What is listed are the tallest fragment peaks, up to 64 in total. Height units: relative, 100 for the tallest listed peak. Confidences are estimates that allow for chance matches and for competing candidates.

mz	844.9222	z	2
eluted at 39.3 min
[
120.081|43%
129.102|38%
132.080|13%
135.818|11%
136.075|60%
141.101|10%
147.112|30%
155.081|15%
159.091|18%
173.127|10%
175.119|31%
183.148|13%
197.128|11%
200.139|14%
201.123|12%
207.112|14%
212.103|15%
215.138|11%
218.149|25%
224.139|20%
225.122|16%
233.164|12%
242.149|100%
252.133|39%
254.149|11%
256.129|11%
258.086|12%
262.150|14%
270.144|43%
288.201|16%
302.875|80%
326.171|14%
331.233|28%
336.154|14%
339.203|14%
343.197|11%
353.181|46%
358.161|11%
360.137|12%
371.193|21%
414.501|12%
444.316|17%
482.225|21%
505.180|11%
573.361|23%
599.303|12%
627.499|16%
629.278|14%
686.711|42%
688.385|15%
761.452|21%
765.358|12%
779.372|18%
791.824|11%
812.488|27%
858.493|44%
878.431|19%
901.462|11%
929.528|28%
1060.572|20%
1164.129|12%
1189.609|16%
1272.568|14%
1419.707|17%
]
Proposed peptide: [+42.0106]-NLTEEMAGLDEIIAK 85%
PTMs: acetylation on the N-terminus
Formula: C72H121N17O27S
Monoisotopic mass: 1687.8339 Da
Error: -2.4 ppm
Explained intensity: 48%
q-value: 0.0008
Source protein: Myosin-6 (Myh6, Q02566)
Taxon: Mus musculus
Order not fixed by the main ion series: N1-L2, G8-L9
Fragment annotation: 129.102 [y1-H2O], 147.112 [y1], 197.128 [internal LT-H2O], 200.139 [y2-H2O], 201.123 [y2-NH3], 215.138 [internal LT], 218.149 [y2], 242.149 [a2], 252.133 [b2-H2O], 270.144 [b2], 331.233 [y3], 343.197 [a3], 353.181 [b3-H2O], 358.161 [internal LDE], 360.137 [internal TEE], 371.193 [b3], 444.316 [y4], 482.225 [b4-H2O], 573.361 [y5], 629.278 [b5], 688.385 [y6], 858.493 [y8], 929.528 [y9], 1060.572 [y10], 1189.609 [y11], 1419.707 [y13]

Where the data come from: Species sampled: Mus musculus. Sample conditions: treatment: anti-MCCA antibody pull-down. Peptides were produced with trypsin as the protease. The instrument in this experiment was Q Exactive; ions were fragmented by HCD.